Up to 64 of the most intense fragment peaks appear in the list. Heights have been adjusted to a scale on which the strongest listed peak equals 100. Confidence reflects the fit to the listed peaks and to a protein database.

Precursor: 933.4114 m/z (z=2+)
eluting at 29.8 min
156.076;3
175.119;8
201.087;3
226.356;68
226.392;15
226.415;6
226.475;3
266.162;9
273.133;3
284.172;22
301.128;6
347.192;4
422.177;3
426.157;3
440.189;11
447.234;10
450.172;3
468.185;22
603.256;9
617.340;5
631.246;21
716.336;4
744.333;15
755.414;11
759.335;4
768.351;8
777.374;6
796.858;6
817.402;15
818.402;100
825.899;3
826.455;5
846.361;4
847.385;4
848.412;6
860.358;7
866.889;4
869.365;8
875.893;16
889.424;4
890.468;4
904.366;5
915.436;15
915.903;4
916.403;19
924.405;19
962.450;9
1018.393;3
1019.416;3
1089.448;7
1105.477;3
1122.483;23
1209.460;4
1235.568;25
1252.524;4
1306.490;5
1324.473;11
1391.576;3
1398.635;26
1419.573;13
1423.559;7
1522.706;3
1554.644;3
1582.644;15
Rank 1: DGTGHYLC(+57.02)NAC(+57.02)GLYHK
Confidence in the match: very strong, 99%
Formula: C79H116N24O25S2 | Calculated monoisotopic mass: 1864.7985 Da | Bonds covered: 15 of 15 | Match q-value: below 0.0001 | Measured neutral mass: 1864.808 Da
Ion assignments:
266.162 y2-H2O+
273.133 internal-HY-CO
284.172 y2+
301.128 internal-HY
440.189 a5+
447.234 y3+
450.172 b5-H2O+
468.185 b5+
603.256 a6+
617.340 y5+
631.246 b6+
716.336 a7+
744.333 b7+
768.351 y12++
777.374 y6+
796.858 y13++
847.385 y14++
848.412 y7+
860.358 b15++
866.889 y15-H2O++
875.893 y15++
904.366 b8+
924.405 precursor-H2O++
962.450 y8+
1018.393 b9+
1089.448 b10+
1122.483 y9+
1235.568 y10+
1306.490 b12+
1391.576 a13+
1398.635 y11+
1419.573 b13+
1554.644 a14+
1582.644 b14+

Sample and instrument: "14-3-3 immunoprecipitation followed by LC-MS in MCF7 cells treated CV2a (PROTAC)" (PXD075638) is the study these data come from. Species of origin: Homo sapiens. The study tests whether a molecular glue-based PROTAC (CV2a), linking a 14-3-3/ERα stabilizer to a VHL ligand, stabilizes the 14-3-3/ERα complex in cells. MCF7 cells were treated with vehicle (DMSO) or 10 µM CV2a for 6 or 24 h, and endogenous 14-3-3 was immunoprecipitated and its interactors were profiled by label-free LC-MS/MS. The sample: strain: MCF7; material: cells; extract: pan-14-3-3 immunoprecipitation. The proteins were cleaved with trypsin. Mass spectrometer: Orbitrap Exploris 480. Fragmentation method: HCD.